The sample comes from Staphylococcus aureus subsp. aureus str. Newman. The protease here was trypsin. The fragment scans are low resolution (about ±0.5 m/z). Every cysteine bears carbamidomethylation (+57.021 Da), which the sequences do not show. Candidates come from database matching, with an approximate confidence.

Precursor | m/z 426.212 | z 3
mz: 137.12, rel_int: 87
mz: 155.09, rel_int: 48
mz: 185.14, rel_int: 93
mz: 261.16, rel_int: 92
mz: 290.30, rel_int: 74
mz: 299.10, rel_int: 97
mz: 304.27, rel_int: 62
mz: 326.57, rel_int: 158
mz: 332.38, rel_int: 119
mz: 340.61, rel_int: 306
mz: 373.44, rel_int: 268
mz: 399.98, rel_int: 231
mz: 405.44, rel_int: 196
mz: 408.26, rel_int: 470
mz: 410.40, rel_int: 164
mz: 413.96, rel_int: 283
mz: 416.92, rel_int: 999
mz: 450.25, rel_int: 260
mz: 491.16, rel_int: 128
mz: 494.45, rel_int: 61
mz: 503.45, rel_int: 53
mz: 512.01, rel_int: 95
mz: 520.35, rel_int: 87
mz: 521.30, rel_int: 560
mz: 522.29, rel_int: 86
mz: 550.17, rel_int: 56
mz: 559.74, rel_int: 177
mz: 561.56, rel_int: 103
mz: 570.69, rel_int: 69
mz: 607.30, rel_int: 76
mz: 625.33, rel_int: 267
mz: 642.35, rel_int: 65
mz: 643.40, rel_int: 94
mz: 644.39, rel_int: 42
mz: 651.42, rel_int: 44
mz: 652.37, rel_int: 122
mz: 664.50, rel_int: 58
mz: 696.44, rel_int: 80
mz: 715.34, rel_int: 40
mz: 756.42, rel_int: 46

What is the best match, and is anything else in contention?
* GTHSELMASHAK[+8.0142]: 0.99

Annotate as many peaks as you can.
{"y1-18": 137.12, "y1": 155.09, "y5^2+": 261.16, "y8^3+": 299.10, "b6-18^2+": 304.27, "y6^2+": 326.57, "y4": 450.25, "y9^2+": 491.16, "y5": 521.30, "y5 13C": 522.29, "y10^2+": 559.74, "b11^2+": 561.56, "b6-18": 607.30, "b6": 625.33, "y6": 652.37, "b7": 756.42}

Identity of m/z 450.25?
Ion: y4. m/z: 450.25. Corresponds to the last 4 residues (SHAK), charge 1+.